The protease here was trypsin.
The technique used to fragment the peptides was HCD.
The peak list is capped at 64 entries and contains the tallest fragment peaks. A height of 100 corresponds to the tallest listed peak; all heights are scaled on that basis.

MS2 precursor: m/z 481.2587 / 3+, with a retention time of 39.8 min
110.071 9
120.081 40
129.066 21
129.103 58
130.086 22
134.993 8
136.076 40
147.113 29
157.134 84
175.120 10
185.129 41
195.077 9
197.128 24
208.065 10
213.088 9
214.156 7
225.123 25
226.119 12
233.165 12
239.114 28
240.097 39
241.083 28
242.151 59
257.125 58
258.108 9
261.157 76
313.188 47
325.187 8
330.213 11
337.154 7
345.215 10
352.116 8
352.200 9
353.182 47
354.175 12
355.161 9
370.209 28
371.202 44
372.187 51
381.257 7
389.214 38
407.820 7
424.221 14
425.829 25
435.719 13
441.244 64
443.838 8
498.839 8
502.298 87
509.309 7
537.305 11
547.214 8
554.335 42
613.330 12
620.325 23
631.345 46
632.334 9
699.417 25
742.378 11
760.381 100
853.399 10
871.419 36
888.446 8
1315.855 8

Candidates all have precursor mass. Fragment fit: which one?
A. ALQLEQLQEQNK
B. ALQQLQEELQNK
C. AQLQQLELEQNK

Select B (ALQQLQEELQNK). Matching the b and y ions to the spectrum gives 5 for A, 11 for B and 7 for C.

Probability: 99%
Ion assignments: y1 at 147.113, y2 at 261.157, y3 at 389.214, y4 at 502.298, y5 at 631.345, y6 at 760.381, y7 at 888.446, b2 at 185.129, b3 at 313.188, b4 at 441.244, b5 at 554.335, y1-H2O at 129.103, y1-NH3 at 130.086, y3-H2O at 371.202, y3-NH3 at 372.187, y5-H2O at 613.330, y6-H2O at 742.378, y7-NH3 at 871.419, y7-H2O 2+ at 435.719, y10-H2O 2+ at 620.325, b4-NH3 at 424.221, b5-NH3 at 537.305, a2 at 157.134, LQ-CO internal at 214.156, QE-H2O internal at 240.097, LQ internal at 242.151, QQ internal at 257.125, QE internal at 258.108, LQQ internal at 370.209